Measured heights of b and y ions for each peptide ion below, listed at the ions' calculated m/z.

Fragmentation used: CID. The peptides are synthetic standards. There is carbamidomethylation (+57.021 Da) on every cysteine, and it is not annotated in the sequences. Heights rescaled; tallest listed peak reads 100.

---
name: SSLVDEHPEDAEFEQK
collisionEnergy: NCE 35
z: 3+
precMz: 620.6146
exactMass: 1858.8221
mass: [288.16, 387.22, 502.25, 546.75, 551.28, 680.33, 737.31, 751.36, 786.84, 843.39, 886.90, 1092.48]
i: [4, 4, 2, 5, 1, 16, 67, 1, 100, 87, 4, 2]
assignment: ["b3", "b4", "b5", "y9^2", "y4", "y5", "y12^2", "y6", "y13^2", "y14^2", "y15^2", "y9"]

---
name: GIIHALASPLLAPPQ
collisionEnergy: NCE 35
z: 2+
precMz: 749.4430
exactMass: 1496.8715
mass: [244.13, 341.18, 412.22, 605.38, 627.88, 676.41, 735.44, 763.45, 822.47, 893.51, 973.58, 1086.67, 1157.70, 1254.76]
i: [7, 60, 10, 3, 3, 10, 8, 9, 7, 2, 4, 19, 100, 3]
assignment: ["y2", "y3", "y4", "b6", "b13^2", "b7", "y7", "b8", "y8", "y9", "b10", "b11", "b12", "b13"]

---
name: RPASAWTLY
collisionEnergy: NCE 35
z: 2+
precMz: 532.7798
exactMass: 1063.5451
mass: [182.08, 254.16, 295.17, 385.70, 396.21, 412.23, 442.24, 483.27, 582.29, 669.35, 770.39, 883.48]
i: [20, 1, 26, 16, 7, 2, 100, 7, 3, 19, 55, 57]
assignment: ["y1", "b2", "y2", "b7^2", "y3", "b4", "b8^2", "b5", "y4", "b6", "b7", "b8"]

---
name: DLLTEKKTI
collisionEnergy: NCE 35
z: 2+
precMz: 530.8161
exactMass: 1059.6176
mass: [229.12, 233.15, 309.69, 342.20, 360.22, 361.24, 414.74, 416.76, 443.25, 465.27, 473.30, 489.34, 572.29, 618.38, 700.39, 719.43, 828.48, 832.51, 929.53]
i: [55, 21, 1, 21, 12, 12, 3, 99, 18, 74, 92, 29, 7, 22, 4, 100, 70, 37, 5]
assignment: ["b2", "y2", "y5^2", "b3", "y6^2", "y3", "b7^2", "y7^2", "b4", "b8^2", "y8^2", "y4", "b5", "y5", "b6", "y6", "b7", "y7", "b8"]

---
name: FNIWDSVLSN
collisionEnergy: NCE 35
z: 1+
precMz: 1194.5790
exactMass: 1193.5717
mass: [375.20, 519.28, 561.28, 634.30, 676.31, 763.34, 820.38, 862.41, 933.47, 975.49, 1047.51, 1062.53]
i: [2, 3, 7, 6, 19, 9, 19, 92, 7, 100, 2, 95]
assignment: ["b3", "y5", "b4", "y6", "b5", "b6", "y7", "b7", "y8", "b8", "y9", "b9"]

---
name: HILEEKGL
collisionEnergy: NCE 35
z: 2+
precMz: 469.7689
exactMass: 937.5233
mass: [189.12, 223.63, 251.15, 317.22, 364.23, 375.71, 401.24, 404.22, 446.26, 493.28, 575.30, 622.32, 688.39, 750.41, 801.47]
i: [9, 46, 58, 6, 7, 4, 2, 13, 20, 16, 9, 26, 100, 20, 15]
assignment: ["y2", "y4^2", "b2", "y3", "b3", "b6^2", "y7^2", "b7^2", "y4", "b4", "y5", "b5", "y6", "b6", "y7"]

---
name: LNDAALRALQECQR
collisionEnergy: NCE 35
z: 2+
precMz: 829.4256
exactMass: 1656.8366
mass: [343.16, 463.21, 485.24, 530.77, 587.31, 592.25, 622.83, 658.35, 715.86, 720.31, 754.42, 772.88, 833.39, 904.43, 938.54, 1066.60, 1195.64, 1355.67, 1483.73]
i: [2, 8, 1, 1, 2, 3, 4, 100, 8, 5, 8, 1, 3, 15, 6, 6, 12, 2, 4]
assignment: ["b3", "y3", "b5", "y8^2", "y9^2", "y4", "y10^2", "y11^2", "y12^2", "y5", "b7", "y13^2", "y6", "y7", "b9", "b10", "b11", "b12", "b13"]

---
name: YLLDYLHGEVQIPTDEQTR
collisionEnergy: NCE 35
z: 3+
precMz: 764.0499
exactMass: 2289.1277
mass: [277.15, 404.23, 423.70, 480.24, 505.27, 533.27, 544.27, 593.81, 602.31, 648.29, 658.33, 666.34, 668.33, 722.88, 749.34, 755.37, 821.93, 846.40, 893.44, 950.96, 959.48, 1007.99, 1087.54, 1104.54, 1203.60, 1331.66, 1444.75]
i: [2, 1, 34, 6, 2, 3, 2, 2, 3, 4, 3, 53, 4, 70, 7, 8, 1, 100, 2, 4, 7, 14, 2, 4, 3, 10, 12]
assignment: ["b2", "y3", "y7^2", "y8^2", "b4", "y4", "y9^2", "y10^2", "b10^2", "y5", "y11^2", "b11^2", "b5", "b12^2", "y6", "y13^2", "b14^2", "y7", "y15^2", "y16^2", "y8", "b17^2", "y9", "b9", "b10", "b11", "b12"]

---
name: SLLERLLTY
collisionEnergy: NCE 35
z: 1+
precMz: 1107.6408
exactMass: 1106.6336
mass: [314.21, 443.25, 599.35, 665.40, 712.44, 794.44, 825.52, 907.52, 926.57, 1020.61]
i: [2, 9, 66, 100, 19, 9, 30, 10, 55, 4]
assignment: ["b3", "b4", "b5", "y5", "b6", "y6", "b7", "y7", "b8", "y8"]

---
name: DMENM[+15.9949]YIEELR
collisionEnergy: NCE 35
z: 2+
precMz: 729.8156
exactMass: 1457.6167
mass: [247.07, 288.20, 376.12, 417.25, 485.24, 490.16, 542.26, 546.29, 606.78, 637.20, 659.37, 672.30, 800.26, 822.44, 913.34, 969.47, 1042.39, 1083.51, 1171.43, 1212.56, 1284.51]
i: [5, 22, 9, 39, 3, 5, 11, 100, 48, 24, 50, 15, 15, 52, 32, 19, 28, 39, 14, 13, 12]
assignment: ["b2", "y2", "b3", "y3", "y7^2", "b4", "y8^2", "y4", "y9^2", "b5", "y5", "y10^2", "b6", "y6", "b7", "y7", "b8", "y8", "b9", "y9", "b10"]